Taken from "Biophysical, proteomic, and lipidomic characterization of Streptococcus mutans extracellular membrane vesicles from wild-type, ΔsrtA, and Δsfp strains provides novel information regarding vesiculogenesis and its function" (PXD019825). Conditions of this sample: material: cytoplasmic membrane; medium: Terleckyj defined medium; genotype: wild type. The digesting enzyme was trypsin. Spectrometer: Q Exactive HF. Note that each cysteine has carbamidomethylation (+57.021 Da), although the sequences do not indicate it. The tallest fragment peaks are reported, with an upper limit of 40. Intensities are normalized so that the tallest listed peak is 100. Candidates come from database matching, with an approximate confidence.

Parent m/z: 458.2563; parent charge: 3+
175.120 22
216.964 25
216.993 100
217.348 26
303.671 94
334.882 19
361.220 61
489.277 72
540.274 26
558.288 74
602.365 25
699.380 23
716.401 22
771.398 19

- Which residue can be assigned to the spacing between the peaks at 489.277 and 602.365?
  Peak-to-peak difference 113.088; matches leucine or isoleucine (L/I), residue mass 113.084.

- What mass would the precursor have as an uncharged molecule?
  Subtract 1.00728 from the m/z and multiply the result by 3: 1371.747 Da.

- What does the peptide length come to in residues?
  Number of residues: 13.

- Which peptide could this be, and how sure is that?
  1) KEAGATVNLQVSR [99%]

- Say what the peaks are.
  y1 175.12, y3 361.22, y4 489.28, b6-H2O 540.27, b6 558.29, y5 602.37, y6-NH3 699.38, y6 716.40, b8 771.40

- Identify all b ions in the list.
  b6 and b8.